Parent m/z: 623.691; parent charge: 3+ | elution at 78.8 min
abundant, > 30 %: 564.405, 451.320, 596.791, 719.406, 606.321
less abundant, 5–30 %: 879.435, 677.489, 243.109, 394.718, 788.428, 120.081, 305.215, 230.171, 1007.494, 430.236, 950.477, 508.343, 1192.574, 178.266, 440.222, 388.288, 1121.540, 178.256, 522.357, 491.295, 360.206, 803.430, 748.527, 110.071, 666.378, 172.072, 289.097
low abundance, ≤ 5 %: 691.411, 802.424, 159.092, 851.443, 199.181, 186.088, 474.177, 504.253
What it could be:
  [+304.2071]-WDIC[+57.0215]AGNAILK[+304.2071] (99%)
Backbone bonds with an ion: 10 of 10; Residues the ladder does not order: none
Assigned peaks: 159.092 -> imm. W, 172.072 -> int. GN, 186.088 -> int. NA, 243.109 -> int. AGN, 289.097 -> int. C[+57.0215]AG, 305.215 -> tag ion, 451.320 -> y_1, 491.295 -> b_1, 564.405 -> y_2, 606.321 -> b_2, 677.489 -> y_3, 691.411 -> a_3, 719.406 -> b_3, 748.527 -> y_4, 851.443 -> a_4, 879.435 -> b_4, 950.477 -> b_5, 1007.494 -> b_6, 1121.540 -> b_7, 1192.574 -> b_8

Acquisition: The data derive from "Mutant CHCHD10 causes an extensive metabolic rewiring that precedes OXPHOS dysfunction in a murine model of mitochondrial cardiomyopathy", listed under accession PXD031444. The sample analysed here came from Mus musculus. Peptides were generated by digestion with trypsin. Data were collected with HCD fragmentation on Orbitrap Fusion Lumos.